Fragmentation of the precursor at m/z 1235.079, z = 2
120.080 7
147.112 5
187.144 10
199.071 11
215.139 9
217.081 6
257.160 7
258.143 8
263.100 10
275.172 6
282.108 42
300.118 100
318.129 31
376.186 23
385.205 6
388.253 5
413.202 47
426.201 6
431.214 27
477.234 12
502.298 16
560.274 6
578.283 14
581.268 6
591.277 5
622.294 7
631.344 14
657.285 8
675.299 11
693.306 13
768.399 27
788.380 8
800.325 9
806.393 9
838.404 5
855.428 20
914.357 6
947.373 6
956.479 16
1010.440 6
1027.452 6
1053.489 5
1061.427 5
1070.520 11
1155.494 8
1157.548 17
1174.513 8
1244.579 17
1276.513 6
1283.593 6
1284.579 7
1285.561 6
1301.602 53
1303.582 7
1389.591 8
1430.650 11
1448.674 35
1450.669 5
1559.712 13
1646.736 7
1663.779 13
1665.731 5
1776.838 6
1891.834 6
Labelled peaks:
- y1 +K, 147.112
- y2 +Q, 275.172
- y3 +L, 388.253
- y4 +N, 502.298
- y5 +E, 631.344
- y6 +H, 768.399
- y7 +S, 855.428
- y8 +T, 956.479
- y9 +N, 1070.520
- y10 +S, 1157.548
- y11 +S, 1244.579
- y12 +G, 1301.602
- y13 +F, 1448.674
- y15 +SQ, 1663.779
- y16 +L, 1776.838
- b2 +DT, 217.081
- b3 +T, 318.129
- b4 +L, 431.214
- b5 +F, 578.283
- b6 +D, 693.306
- b7 +L, 806.393
- y2-18, 257.160
- y2-17, 258.143
- y7-17, 838.404
- y9-17, 1053.489
- y12-18, 1283.593
- y12-17, 1284.579
- y13-18, 1430.650
- y14-17, 1559.712
- y15-17, 1646.736
- b2-18, 199.071
- b3-18, 300.118
- b4-18, 413.202
- b5-18, 560.274
- b6-18, 675.299
- b7-18, 788.380
- TL-28 internal, 187.144
- TL internal, 215.139
- FD internal, 263.100
- LFD internal, 376.186
- TLFD internal, 477.234
- immonium F, 120.080
Assignment: DTTLFDLSQFGSSNTSHENLQK, probability 0.99
PTMs: none; Explained intensity: 79%; Backbone bonds with an ion: 19 of 21; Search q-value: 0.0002; Precursor neutral mass: 2468.143 Da; Order not fixed by the main ion series: D1-T2, S8-Q9

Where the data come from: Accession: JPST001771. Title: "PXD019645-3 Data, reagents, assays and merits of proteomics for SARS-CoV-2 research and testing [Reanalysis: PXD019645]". Experimental condition: material: cells. Proteins were subjected to digestion with trypsin. The measurements were made on Orbitrap Fusion Lumos.